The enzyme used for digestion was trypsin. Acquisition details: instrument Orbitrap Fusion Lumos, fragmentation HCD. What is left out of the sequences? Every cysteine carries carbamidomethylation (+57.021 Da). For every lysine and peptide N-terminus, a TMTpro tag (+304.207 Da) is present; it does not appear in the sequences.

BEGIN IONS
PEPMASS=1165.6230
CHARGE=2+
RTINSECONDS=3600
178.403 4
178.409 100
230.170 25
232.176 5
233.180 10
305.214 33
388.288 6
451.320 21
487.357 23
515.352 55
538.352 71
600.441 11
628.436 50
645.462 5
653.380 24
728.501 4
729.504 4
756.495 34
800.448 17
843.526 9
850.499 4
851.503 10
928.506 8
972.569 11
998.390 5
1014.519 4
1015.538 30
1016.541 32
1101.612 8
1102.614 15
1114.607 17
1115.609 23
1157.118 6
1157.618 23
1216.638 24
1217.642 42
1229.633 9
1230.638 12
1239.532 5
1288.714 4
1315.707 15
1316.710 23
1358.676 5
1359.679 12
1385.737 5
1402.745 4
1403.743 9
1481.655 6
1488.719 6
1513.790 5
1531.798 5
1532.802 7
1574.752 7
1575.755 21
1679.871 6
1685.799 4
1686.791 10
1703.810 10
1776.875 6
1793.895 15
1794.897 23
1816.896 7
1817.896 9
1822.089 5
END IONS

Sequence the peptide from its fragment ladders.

Neutral precursor mass: 2329.231 Da, from m/z 1165.6230 at charge 2+.

The y series is read from the C-terminus and starts from water plus a proton (19.018):
y1 451.320: +432.302 = K(+304.21)
y2 538.352: +87.032 = S
y3 653.380: +115.028 = D
y4 800.448: +147.068 = F
y5 928.506: +128.058 = Q
y6 1015.538: +87.032 = S
y7 1114.607: +99.069 = V
y8 1229.633: +115.026 = D
y9 1358.676: +129.043 = E
y11 1574.752: +216.076 = a gap that could be D + T, or E + S
How far from the last y ion to MH+? 755.49 = an open gap

b-ion series, N-terminus onward, starting at 1.007 (a proton):
b2 515.352: +514.345 = a gap that could be L/I + P, after taking off the terminal +304.21
b3 628.436: +113.084 = L/I
b4 756.495: +128.059 = Q
b5 843.526: +87.031 = S
b6 972.569: +129.043 = E
b7 1101.612: +129.043 = E
b8 1216.638: +115.026 = D
b9 1315.707: +99.069 = V
b10 1402.745: +87.038 = S

Putting the steps together: [gap 514.345]LQSEEDVSQFDSK. This is not a full sequence. Any L could be I.

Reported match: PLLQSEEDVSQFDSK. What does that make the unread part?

[+304.2071]-PL accounts for the 514.345 gap (calc. 514.344).
Whole peptide: calculated 2329.230 Da, measured 2329.231.

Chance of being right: 99%
Peak identities: y(1) +K at 451.32, y(2) +S at 538.35, y(3) +D at 653.38, y(4) +F at 800.45, y(5) +Q at 928.51, y(6) +S at 1015.54, y(7) +V at 1114.61, y(8) +D at 1229.63, y(9) +E at 1358.68, y(11) +SE at 1574.75, b(2) +PL at 515.35, b(3) +L at 628.44, b(4) +Q at 756.50, b(5) +S at 843.53, b(6) +E at 972.57, b(7) +E at 1101.61, b(8) +D at 1216.64, b(9) +V at 1315.71, b(10) +S at 1402.75, a(2) at 487.36, a(3) at 600.44, a(4) at 728.50, precursor-NH3 2+ at 1157.12, cleaved tag at 305.21, y(6) isotope at 1016.54, y(7) isotope at 1115.61, y(8) isotope at 1230.64, b(9) isotope at 1316.71